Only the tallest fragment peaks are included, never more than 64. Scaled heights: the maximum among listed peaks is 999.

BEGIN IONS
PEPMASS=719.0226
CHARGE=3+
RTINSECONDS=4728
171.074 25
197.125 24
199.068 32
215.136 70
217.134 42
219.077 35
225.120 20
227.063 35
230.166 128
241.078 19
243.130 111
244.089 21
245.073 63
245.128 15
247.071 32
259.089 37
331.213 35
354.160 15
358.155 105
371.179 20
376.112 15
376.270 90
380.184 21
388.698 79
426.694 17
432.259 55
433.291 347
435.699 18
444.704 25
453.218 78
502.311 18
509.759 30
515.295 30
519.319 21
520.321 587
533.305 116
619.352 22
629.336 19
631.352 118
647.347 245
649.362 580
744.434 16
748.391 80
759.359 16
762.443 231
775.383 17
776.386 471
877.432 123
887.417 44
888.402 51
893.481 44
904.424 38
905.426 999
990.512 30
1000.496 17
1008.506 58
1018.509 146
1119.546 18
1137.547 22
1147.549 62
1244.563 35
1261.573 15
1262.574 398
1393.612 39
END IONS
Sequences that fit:
- (+229.16)-TTTNEELEDMLESGK(+229.16) [0.99]
Elemental formula: C84[13C]8H153N19[15N]2O35S
Precursor error: -14.3 ppm
Intensity explained: 93%
Backbone bonds with an ion: 14 of 14
Taxon: Mus musculus
Order not fixed by the main ion series: none
Labelled peaks: 905.426 (b6) | 520.321 (y3) | 649.362 (y4) | 776.386 (b5) | 1262.574 (b9) | 433.291 (y2) | 647.347 (b4) | 762.443 (y5) | 1018.509 (b7) | 230.166 (tag ion) | 877.432 (a6) | 631.352 (y4-H2O) | 533.305 (b3) | 243.130 (internal-EL) | 358.155 (internal-LED) | 376.270 (y1) | 748.391 (a5) | 215.136 (internal-EL-CO) | 245.073 (internal-ED) | 1147.549 (b8) | 1008.506 (y7) | 432.259 (b2) | 888.402 (b6-NH3) | 887.417 (b6-H2O) | 893.481 (y6) | 217.134 (internal-ML-CO) | 1393.612 (b10) | 259.089 (internal-EE) | 219.077 (internal-DM-CO) | 1244.563 (b9-H2O) | 331.213 (b1) | 227.063 (internal-ED-H2O) | 247.071 (internal-DM) | 515.295 (b3-H2O) | 990.512 (a7) | 1137.547 (y8) | 619.352 (a4) | 244.089 (internal-NE) | 225.120 (internal-EL-H2O) | 241.078 (internal-EE-H2O) | 629.336 (b4-H2O) | 1119.546 (y8-H2O) | 502.311 (y3-H2O) | 1000.496 (b7-H2O) | 744.434 (y5-H2O) | 759.359 (b5-NH3) | 376.112 (internal-EDM) | 245.128 (internal-ML)

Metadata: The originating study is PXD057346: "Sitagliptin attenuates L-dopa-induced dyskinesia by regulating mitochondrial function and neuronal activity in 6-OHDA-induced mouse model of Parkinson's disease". organism=Mus musculus. The sample: run type: fraction series; material: striatum; mixed conditions: vehicle + L-dopa and sitagliptin + L-dopa; fraction: fraction 01. Proteins were digested with trypsin. Precursors were fragmented using HCD; instrument: Orbitrap Exploris 240.